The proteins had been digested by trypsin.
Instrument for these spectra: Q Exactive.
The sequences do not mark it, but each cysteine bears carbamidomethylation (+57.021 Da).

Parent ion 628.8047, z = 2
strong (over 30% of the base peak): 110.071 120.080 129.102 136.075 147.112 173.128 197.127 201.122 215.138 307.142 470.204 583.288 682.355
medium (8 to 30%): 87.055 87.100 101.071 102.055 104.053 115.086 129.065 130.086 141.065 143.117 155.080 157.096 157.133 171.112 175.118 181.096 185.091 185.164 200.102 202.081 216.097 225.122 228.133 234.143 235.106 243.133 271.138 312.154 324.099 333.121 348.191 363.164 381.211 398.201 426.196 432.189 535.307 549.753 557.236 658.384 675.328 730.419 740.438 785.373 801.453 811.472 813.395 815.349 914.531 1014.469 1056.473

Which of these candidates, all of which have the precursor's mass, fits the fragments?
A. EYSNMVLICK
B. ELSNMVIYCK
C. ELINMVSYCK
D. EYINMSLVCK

It's B: ELSNMVIYCK. For the b and y ions, the match counts are 2 for A, 8 for B, 6 for C and 2 for D.

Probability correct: 99%
Peak annotations: [(215.138, "a2+"), (136.075, "imm Y"), (173.128, "int. LS-CO"), (307.142, "y2+"), (470.204, "y3+"), (129.102, "y1-H2O+"), (147.112, "y1+"), (583.288, "y4+"), (201.122, "int. LS"), (682.355, "y5+"), (102.055, "a1+"), (202.081, "int. SN"), (130.086, "y1-NH3+"), (1014.469, "y8+"), (243.133, "b2+"), (557.236, "b5-H2O+"), (426.196, "b4-H2O+"), (87.055, "imm N"), (225.122, "b2-H2O+"), (333.121, "int. SNM"), (813.395, "y6+"), (312.154, "b3-H2O+"), (324.099, "int. YC"), (104.053, "imm M"), (432.189, "int. SNMV")]